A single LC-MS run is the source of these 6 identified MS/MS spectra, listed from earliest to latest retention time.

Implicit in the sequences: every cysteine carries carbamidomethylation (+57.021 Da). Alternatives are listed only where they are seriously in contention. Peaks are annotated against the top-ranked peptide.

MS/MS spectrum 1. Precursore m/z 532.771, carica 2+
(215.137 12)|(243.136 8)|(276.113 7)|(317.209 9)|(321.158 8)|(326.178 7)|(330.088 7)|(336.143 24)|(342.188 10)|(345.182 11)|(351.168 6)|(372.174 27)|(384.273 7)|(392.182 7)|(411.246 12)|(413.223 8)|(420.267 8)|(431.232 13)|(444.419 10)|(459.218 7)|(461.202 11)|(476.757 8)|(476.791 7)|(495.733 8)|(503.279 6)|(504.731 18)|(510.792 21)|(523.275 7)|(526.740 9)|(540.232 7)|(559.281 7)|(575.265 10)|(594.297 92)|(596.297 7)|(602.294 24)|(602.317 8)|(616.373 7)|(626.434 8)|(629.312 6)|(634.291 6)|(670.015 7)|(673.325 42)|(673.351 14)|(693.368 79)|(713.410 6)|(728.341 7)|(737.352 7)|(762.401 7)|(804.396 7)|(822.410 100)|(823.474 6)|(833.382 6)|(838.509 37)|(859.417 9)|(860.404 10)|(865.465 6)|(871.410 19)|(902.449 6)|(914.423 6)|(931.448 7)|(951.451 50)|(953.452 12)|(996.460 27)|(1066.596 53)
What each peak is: 431.23: y4, 594.30: y5 +Y, 693.37: y6 +V, 822.41: y7 +E, 951.45: y8 +E, 243.14: b2 +LE, 372.17: b3 +E, 342.19: y3-18, 413.22: y4-18, 804.40: y7-18, 215.14: a2, 392.18: int EVY
Best candidate: LEEVYANAR - high, 99%
Mods: none; Molecular formula: C46H73N13O16; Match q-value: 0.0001; Measured neutral mass: 1063.527 Da

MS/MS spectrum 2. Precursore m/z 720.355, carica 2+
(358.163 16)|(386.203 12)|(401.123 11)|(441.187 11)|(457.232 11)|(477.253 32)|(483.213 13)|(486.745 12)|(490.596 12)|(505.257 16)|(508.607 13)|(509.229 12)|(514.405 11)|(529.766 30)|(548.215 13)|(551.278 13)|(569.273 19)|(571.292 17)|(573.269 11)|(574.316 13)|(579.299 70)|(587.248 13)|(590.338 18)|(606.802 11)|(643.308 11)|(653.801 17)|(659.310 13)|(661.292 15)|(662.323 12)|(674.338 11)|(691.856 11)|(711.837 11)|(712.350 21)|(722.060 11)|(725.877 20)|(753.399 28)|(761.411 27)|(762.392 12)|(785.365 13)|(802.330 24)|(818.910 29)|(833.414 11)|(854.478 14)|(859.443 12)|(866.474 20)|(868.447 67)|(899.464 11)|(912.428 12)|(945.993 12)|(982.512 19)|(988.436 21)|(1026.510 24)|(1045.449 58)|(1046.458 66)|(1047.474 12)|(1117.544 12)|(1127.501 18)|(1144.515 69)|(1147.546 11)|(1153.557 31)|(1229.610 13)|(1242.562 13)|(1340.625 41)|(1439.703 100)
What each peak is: 477.25: y4, 590.34: y5 +L, 753.40: y6 +Y, 866.47: y7 +L, 1026.51: y8 +C, 1340.63: y11 +GEQ, 569.27: y9-17(2+), 711.84: prec-17(2+), 1439.70: prec
Best candidate: VGEQCLYLAQMK - fairly high, 90%
Mods: only the fixed ones; Molecular formula: C62H102N16O19S2; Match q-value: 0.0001; Measured neutral mass: 1438.695 Da

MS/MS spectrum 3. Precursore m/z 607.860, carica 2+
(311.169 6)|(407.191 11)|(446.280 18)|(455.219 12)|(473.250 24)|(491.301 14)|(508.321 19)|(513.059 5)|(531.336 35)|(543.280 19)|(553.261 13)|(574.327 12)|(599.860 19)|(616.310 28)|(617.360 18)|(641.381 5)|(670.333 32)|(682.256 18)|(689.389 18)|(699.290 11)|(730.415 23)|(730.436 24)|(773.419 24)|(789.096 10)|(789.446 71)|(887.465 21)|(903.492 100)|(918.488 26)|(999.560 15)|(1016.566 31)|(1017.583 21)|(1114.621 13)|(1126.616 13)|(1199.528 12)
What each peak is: 617.36: y5, 789.45: y7 +TA, 903.49: y8 +N, 1016.57: y9 +I, 999.56: y9-17
Best candidate: VVINTASELIR - fairly high, 90%
Mods: none; Molecular formula: C53H95N15O17; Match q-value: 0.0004; Measured neutral mass: 1213.705 Da

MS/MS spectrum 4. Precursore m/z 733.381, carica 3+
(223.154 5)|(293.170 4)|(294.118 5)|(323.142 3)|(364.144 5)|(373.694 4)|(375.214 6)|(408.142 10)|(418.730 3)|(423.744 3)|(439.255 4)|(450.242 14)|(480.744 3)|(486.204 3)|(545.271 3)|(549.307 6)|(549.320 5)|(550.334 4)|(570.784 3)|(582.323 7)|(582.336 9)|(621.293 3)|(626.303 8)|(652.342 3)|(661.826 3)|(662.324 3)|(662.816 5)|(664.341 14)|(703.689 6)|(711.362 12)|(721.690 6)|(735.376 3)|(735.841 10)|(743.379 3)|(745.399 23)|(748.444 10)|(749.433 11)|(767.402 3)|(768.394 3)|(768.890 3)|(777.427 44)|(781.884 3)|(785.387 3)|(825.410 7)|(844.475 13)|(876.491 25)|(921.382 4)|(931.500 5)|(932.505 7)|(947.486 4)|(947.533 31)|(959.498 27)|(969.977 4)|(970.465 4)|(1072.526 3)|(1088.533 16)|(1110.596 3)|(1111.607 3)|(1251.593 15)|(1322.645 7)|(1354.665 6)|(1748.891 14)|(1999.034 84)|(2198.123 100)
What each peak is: 582.34: y5, 745.40: y6 +Y, 844.48: y7 +V, 959.50: y8 +D, 1088.53: y9 +E, 1251.59: y10 +Y, 626.30: y10(2+), 1322.65: y11 +A, 661.83: y11(2+), 711.36: y12(2+) +V, 825.41: y14(2+) +DI, 1748.89: y15 +V, 931.50: y16(2+) +L, 1999.03: y17 +H, 450.24: b4, 549.32: b5 +V, 664.34: b6 +D, 777.43: b7 +I, 876.49: b8 +V, 947.53: b9 +A, 1110.60: b10 +Y, 1354.67: b12 +ED, 969.98: b17(2+), 749.43: a7, 2198.12: prec, 408.14: int YED, 662.32: y11(2+) isotope, 1111.61: b10 isotope
Best candidate: AQHLVDIVAYEDVYHNAIK - high, 99%
Mods: none; Molecular formula: C100H152N26O30; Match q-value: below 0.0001; Measured neutral mass: 2197.121 Da

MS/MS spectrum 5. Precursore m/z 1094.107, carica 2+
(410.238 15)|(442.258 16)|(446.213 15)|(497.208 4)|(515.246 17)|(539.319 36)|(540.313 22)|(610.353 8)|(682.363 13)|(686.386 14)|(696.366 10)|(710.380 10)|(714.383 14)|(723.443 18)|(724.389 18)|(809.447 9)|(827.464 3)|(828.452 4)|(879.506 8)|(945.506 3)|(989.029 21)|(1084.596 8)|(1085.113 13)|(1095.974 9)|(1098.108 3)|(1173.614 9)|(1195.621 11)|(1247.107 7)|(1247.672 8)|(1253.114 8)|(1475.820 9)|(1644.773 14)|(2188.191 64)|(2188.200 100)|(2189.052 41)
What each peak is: 442.26: y4, 539.32: y5 +P, 610.35: y6 +A, 723.44: y7 +I, 1084.60: y10 +DFV, 1247.67: y11 +Y, 714.38: b7, 827.46: b8 +I, 410.24: b4-18, 696.37: b7-18, 809.45: b8-18, 686.39: a7, 1085.11: prec-18(2+)
Best candidate: LVTNQGTILYDFVIAPPTPK - fairly high, 90%
Mods: none; Molecular formula: C103H163N23O29; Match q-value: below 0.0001; Measured neutral mass: 2186.199 Da

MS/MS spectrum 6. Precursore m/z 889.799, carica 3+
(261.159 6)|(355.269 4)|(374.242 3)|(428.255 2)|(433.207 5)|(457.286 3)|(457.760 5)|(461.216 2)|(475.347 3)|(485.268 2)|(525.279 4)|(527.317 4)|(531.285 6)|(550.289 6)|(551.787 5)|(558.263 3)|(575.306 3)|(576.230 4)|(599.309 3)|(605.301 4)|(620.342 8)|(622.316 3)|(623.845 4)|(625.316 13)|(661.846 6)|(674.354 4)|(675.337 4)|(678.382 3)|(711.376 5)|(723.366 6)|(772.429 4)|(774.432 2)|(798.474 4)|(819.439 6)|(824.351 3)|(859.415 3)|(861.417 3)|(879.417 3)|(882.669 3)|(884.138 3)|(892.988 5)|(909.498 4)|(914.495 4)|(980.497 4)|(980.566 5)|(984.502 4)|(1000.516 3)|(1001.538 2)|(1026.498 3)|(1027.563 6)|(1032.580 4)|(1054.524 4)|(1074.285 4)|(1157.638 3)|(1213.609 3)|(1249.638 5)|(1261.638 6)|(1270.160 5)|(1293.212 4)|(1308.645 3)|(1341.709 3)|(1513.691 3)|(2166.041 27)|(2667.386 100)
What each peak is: 678.38: y6, 914.50: y8 +VH, 457.76: y8(2+), 531.29: y9(2+) +F, 674.35: y12(2+) +TNA, 2166.04: y20, 1213.61: y22(2+) +LF, 1270.16: y23(2+) +I, 355.27: b3 +KIL, 525.28: b9(2+), 1249.64: b11 +EA, 625.32: b11(2+), 711.38: b13(2+) +AT, 1026.50: y19-17(2+), 1261.64: y23-17(2+), 884.14: prec-17(3+), 2667.39: prec, 374.24: int ILF
Best candidate: KILFPTDFSEAATNAFVHALEFAK - fairly high, 90%
Mods: none; Molecular formula: C126H187N29O35; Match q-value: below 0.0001; Measured neutral mass: 2666.375 Da

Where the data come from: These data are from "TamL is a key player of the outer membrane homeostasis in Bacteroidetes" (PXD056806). The sample under study is from Flavobacterium johnsoniae. Sample details: medium: CYE medium. Protein cleavage by trypsin. Instrument: timsTOF Pro.